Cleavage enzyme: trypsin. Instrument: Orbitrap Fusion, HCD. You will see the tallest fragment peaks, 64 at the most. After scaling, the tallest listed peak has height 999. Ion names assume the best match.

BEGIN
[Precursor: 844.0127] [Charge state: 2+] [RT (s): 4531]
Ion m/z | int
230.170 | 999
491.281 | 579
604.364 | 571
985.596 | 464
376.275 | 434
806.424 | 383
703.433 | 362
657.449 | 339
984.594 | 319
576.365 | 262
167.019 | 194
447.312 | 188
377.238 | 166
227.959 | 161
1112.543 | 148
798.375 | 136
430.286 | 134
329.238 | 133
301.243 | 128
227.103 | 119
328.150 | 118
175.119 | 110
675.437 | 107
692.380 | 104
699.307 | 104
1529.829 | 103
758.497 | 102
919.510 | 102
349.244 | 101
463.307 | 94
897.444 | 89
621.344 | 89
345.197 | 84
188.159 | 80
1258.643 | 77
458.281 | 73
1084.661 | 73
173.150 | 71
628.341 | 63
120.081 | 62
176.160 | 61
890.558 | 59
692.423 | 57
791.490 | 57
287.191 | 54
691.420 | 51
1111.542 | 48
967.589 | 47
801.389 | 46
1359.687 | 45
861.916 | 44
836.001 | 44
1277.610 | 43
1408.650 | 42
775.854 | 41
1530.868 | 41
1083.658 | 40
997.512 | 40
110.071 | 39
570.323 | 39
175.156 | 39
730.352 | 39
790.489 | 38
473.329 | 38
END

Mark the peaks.
y1 +K[TMT6plex] = 376.275, y2 +A = 447.312, y4 +PL = 657.449, y5 +T = 758.497, y7 +PE = 984.594, y8 +V = 1083.658, b1 +[TMT6plex]-F = 377.238, b2 +N = 491.281, b3 +I = 604.364, b4 +V = 703.433, y2-NH3 = 430.286, a1 = 349.244, a3 = 576.365, a4 = 675.437, int(PE) = 227.103, int(PET) = 328.150, F immonium = 120.081, tag ion = 230.170

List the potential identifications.
1. [TMT6plex]-FNIVPETPLAK[TMT6plex]	99%

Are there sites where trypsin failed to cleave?
No missed sites.

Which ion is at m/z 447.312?
At m/z 447.312 the ion is y2, which denotes the last 2 residues (AK), charge 1+.

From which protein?
Secretory 24CD, isoform C (Sec24CD, M9PC99), residues 1119 to 1129.

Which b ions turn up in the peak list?
b1, b2, b3 and b4.